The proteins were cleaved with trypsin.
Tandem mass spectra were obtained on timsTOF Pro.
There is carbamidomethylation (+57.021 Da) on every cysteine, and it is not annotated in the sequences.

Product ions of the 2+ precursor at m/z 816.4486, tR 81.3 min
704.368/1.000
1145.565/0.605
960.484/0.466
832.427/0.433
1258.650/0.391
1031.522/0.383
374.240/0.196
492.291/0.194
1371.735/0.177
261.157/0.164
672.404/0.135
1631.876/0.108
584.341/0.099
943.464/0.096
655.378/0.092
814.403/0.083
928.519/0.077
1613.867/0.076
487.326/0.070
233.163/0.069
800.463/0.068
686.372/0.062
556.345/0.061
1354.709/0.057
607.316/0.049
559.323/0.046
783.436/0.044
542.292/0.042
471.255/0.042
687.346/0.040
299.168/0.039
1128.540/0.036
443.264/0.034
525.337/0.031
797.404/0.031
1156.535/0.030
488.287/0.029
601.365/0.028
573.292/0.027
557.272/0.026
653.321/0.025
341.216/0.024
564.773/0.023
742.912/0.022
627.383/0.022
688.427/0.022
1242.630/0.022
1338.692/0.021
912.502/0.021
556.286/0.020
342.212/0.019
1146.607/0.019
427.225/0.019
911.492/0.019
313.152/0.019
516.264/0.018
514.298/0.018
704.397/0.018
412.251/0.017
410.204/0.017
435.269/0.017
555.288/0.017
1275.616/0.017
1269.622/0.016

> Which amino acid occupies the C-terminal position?
Arginine (R)

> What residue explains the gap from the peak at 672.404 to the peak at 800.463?
Between the peaks lies a gap of 128.059, matching glutamine (Q), for which the residue mass is 128.059.

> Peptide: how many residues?
Residues: 14.

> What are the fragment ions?
233.16 → a2+
261.16 → b2+
299.17 → LNA internal
341.22 → ILN internal
374.24 → b3+
412.25 → ILNA internal
427.23 → LNAQ internal
435.27 → y3+
487.33 → b4+
492.29 → y4+
516.26 → y9++
564.77 → y10-NH3++
573.29 → y10++
584.34 → b5-NH3+
601.37 → b5+
607.32 → y5+
655.38 → b6-NH3+
672.40 → b6+
686.37 → y12++
687.35 → y6-NH3+
704.37 → y6+
742.91 → y13++
783.44 → b7-NH3+
800.46 → b7+
832.43 → y7+
911.49 → b8-NH3+
912.50 → b8-NH3+ iso1
928.52 → b8+
943.46 → y8-NH3+
960.48 → y8+
1031.52 → y9+
1128.54 → y10-NH3+
1145.57 → y10+
1258.65 → y11+
1354.71 → y12-NH3+
1371.74 → y12+
1631.88 → precursor+

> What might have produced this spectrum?
FLILNAQQPDGLFR
Probability correct: 99%

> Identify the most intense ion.
Assignment for m/z 704.368: y6+, i.e. the last 6 residues (PDGLFR), charge 1+.